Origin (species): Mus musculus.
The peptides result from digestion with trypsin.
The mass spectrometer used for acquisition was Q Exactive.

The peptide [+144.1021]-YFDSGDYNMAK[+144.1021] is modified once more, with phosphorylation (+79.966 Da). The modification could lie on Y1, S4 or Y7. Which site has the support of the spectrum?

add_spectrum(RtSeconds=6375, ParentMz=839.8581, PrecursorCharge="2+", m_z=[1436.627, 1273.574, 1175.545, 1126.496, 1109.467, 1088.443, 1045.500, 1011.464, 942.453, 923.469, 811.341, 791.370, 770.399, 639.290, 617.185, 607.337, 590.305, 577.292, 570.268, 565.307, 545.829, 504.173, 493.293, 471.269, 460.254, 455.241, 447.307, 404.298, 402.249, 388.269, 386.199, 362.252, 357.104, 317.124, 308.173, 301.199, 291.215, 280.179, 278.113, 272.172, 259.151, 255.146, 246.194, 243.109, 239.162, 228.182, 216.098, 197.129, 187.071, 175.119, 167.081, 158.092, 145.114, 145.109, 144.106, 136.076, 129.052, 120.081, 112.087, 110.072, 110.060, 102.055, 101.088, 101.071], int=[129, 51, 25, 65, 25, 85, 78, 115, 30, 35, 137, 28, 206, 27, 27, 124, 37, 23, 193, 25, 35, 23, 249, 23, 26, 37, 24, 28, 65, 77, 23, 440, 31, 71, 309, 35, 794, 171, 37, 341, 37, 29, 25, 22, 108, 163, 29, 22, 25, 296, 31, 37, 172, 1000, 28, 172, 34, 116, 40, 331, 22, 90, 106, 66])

Site assignment: S4 ([+144.1021]-YFDS[+79.9663]GDYNMAK[+144.1021]). When tested against b1 at 308.173, b2 at 455.241 and b3 at 570.268, the placement at S4 holds and the placement at Y1 does not. What is seen for y5 at 770.399 and y7 at 942.453 fits S4 and does not fit Y7.

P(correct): 0.99
Ion assignments: immonium F at 120.081; immonium Y at 136.076; cleaved tag at 145.109; internal YN at 278.113; a1 at 280.179; y1 at 291.215; b1 at 308.173; y2 at 362.252; b2 at 455.241; y3 at 493.293; b3 at 570.268; y4-NH3 at 590.305; y4 at 607.337; b4-H3PO4 at 639.290; y5 at 770.399; b6-H3PO4 at 811.341; y7 at 942.453; y8-H3PO4 at 1011.464; b8-H3PO4 at 1088.443; y9-H3PO4 at 1126.496; y10-H3PO4 at 1273.574